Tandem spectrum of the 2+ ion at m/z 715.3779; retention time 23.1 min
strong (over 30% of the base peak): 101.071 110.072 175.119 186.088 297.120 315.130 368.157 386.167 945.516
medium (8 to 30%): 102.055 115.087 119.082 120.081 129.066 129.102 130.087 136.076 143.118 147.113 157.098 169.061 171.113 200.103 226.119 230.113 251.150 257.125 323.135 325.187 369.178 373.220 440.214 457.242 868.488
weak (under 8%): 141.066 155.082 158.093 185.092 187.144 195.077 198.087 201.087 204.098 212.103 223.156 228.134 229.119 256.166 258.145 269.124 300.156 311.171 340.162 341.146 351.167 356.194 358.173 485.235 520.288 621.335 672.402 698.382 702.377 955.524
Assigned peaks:
  101.071 immonium Q
  102.055 a1
  120.081 immonium F
  143.118 internal AV-CO
  158.093 y1-NH3
  169.061 b2-H2O
  171.113 internal AV
  175.119 y1
  186.088 internal GQ
  200.103 internal QA
  226.119 internal PQ
  228.134 internal QV
  257.125 internal GQA
  297.120 b3-H2O
  315.130 b3
  325.187 internal VPQ
  356.194 y3-NH3
  358.173 a4
  368.157 b4-H2O
  373.220 y3
  386.167 b4
  457.242 a5
  485.235 b5
  520.288 y4
  621.335 y5
  945.516 y8
Rank 1: EGQAVPQVTFPTR
Chance of being right: 99%
Explained intensity: 64% | Bonds covered: 7 of 12 | Precursor neutral mass: 1428.741 Da | Residues the ladder does not order: E1-Q3, P6-V8, P11-T12

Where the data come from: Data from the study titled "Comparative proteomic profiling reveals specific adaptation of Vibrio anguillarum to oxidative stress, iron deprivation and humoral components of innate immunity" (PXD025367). Taxonomy: Vibrio anguillarum. The sample was digested using trypsin. MS2 spectra: HCD, acquired on Q Exactive.